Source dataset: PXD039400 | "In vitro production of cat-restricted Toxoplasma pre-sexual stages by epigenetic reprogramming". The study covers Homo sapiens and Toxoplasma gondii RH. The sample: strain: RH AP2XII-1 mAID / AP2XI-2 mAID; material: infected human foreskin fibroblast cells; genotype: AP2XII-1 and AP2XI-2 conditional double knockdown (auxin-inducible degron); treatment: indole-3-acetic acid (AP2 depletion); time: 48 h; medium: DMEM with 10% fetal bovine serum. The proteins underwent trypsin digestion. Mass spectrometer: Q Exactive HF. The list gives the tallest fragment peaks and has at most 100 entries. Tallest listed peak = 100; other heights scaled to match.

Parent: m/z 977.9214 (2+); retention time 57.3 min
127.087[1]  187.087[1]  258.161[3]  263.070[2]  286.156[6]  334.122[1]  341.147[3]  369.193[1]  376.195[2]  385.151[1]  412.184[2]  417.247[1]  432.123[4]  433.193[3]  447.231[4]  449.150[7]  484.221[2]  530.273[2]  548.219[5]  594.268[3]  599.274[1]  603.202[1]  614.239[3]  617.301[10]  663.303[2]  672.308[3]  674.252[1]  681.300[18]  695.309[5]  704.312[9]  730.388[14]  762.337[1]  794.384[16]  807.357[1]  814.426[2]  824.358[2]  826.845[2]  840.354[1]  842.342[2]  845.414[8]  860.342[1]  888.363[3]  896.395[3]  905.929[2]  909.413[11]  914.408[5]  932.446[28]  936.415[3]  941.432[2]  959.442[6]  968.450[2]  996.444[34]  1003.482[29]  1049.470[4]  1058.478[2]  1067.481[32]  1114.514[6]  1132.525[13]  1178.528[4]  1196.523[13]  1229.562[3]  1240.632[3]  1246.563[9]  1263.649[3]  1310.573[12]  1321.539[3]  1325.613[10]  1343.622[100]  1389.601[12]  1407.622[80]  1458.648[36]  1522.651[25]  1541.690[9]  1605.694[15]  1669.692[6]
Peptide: VWM(+15.99)DPNEASDISM(+15.99)ANSR
Match probability: 0.99
Molecular formula: C79H123N23O31S2; Monoisotopic mass: 1953.8197 Da; Precursor error: +4.4 ppm; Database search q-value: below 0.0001; Protein match: 60s ribosomal protein L19, putative (BN1205_083290, B9PTQ0); Neutral mass: 1953.828 Da; Residues whose order the peaks leave open: V1-W2, N15-R17
Fragment annotation: 376.195 -> y3, 447.231 -> y4, 594.268 -> y5, 681.300 -> y6, 794.384 -> y7, 909.413 -> y8, 996.444 -> y9, 1067.481 -> y10, 1196.523 -> y11, 1310.573 -> y12, 1407.622 -> y13, 704.312 -> y13²⁺, 1522.651 -> y14, 1669.692 -> y15, 286.156 -> b2, 433.193 -> b3, 548.219 -> b4, 888.363 -> b7, 530.273 -> y5-CH4SO, 617.301 -> y6-CH4SO, 730.388 -> y7-CH4SO, 845.414 -> y8-CH4SO, 932.446 -> y9-CH4SO, 1003.482 -> y10-CH4SO, 1049.470 -> y10-H2O, 1132.525 -> y11-CH4SO, 1246.563 -> y12-CH4SO, 1343.622 -> y13-CH4SO, 1389.601 -> y13-H2O, 695.309 -> y13-H2O²⁺, 1458.648 -> y14-CH4SO, 1605.694 -> y15-CH4SO, 369.193 -> b3-CH4SO, 484.221 -> b4-CH4SO, 824.358 -> b7-CH4SO, 258.161 -> a2, 263.070 -> internal M(+15.99)D, 334.122 -> internal WM(+15.99), 341.147 -> internal PNE, 412.184 -> internal PNEA, 449.150 -> internal WM(+15.99)D, 614.239 -> internal PNEASD